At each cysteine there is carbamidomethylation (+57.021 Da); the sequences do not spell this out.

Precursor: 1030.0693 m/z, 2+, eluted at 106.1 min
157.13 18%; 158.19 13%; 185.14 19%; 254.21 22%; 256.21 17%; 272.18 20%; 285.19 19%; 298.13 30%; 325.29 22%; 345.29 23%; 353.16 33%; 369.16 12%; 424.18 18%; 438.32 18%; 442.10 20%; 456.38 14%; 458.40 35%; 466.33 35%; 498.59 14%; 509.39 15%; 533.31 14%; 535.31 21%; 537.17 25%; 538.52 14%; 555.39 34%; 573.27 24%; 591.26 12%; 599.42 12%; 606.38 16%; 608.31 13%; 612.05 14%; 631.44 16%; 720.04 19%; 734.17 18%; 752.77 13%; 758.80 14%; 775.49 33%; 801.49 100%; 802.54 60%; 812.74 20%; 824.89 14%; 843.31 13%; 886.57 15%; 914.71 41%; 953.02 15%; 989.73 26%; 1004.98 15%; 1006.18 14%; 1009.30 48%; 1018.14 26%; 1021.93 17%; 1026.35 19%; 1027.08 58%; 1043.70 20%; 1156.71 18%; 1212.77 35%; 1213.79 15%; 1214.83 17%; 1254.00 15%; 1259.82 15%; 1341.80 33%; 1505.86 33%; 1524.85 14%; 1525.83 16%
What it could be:
1) AILASVYEGLQLPMDLGLR: 0.99
PTMs: none
Formula: C93H155N23O27S
Error: +2.8 ppm
Explained intensity: 36%
Backbone bonds with an ion: 12 of 18
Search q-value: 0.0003
Measured neutral mass: 2058.124 Da
Order not shown by the fragments: A1-I2, G9-Q11, P13-M14, G17-R19
Assigned peaks: y3 345.29, y4 458.40, y5 573.27, y7 801.49, y8 914.71, y11 1212.77, y12 1341.80, b2 185.14, b3 298.13, b4 369.16, b5 456.38, b6 555.39, b5-H2O 438.32, b9-H2O 886.57, y1-H2O or a2 157.13, y7 isotope 802.54, y11 isotope 1213.79

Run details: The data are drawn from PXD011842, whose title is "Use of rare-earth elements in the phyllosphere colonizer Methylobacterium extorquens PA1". The sample was obtained from Methylorubrum extorquens PA1. The sample: strain: PA1; material: bacterial cells. The digestion used trypsin. The spectra come from Orbitrap Fusion, and fragmentation was by HCD. MS2 resolution: low (0.5 m/z tolerance).